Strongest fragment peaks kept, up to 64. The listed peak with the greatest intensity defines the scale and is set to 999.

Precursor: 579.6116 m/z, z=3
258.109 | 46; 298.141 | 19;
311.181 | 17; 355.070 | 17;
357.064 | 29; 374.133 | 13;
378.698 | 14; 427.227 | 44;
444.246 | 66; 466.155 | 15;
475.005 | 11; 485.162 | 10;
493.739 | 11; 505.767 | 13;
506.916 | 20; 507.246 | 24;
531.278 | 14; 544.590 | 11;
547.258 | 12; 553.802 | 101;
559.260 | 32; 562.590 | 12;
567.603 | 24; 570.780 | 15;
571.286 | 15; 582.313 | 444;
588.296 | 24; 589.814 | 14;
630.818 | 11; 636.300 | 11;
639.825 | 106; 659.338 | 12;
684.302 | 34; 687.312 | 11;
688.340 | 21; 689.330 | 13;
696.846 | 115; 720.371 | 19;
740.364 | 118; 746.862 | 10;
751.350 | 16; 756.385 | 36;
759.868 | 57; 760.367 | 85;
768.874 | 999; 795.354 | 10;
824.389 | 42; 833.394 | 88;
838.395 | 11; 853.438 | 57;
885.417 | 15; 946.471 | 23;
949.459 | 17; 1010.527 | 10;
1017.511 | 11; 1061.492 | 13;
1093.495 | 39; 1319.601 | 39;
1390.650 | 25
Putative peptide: AEGSNDGPRPPAGSPEAK, firm, 99%
PTMs: none | Monoisotopic mass: 1735.8125 Da | Precursor error: +0.2 ppm | Explained intensity: 81% | Protein: Iron compound ABC transporter, periplasmic iron compound-binding protein (MXAN_6000, Q1CZN8) | Location: 212-229 | Taxon: Myxococcus xanthus | Precursor neutral mass: 1735.813 Da
Interpreted peaks: {"b3": 258.109, "PEA internal": 298.141, "GPR internal": 311.181, "GSND internal": 374.133, "y8++": 378.698, "y9++": 427.227, "y4": 444.246, "y5": 531.278, "y11++": 553.802, "y12++": 582.313, "y6": 588.296, "y13-H2O++": 630.818, "y13++": 639.825, "y7": 659.338, "b15-NH3++": 687.312, "y14-NH3++": 688.340, "y14++": 696.846, "y15++": 740.364, "y8": 756.385, "y16-H2O++": 759.868, "y16-NH3++": 760.367, "y16++": 768.874, "y17-H2O++": 824.389, "y17++": 833.394, "y9": 853.438}

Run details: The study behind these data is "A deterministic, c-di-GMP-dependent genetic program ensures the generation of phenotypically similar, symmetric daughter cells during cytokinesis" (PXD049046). Organism(s): Myxococcus xanthus. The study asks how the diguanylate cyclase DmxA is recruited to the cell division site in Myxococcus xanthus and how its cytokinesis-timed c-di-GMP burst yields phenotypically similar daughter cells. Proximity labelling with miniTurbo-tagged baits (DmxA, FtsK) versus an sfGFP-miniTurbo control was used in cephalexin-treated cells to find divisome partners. Digest: trypsin. MS2 spectra: HCD, acquired on Orbitrap Exploris 480.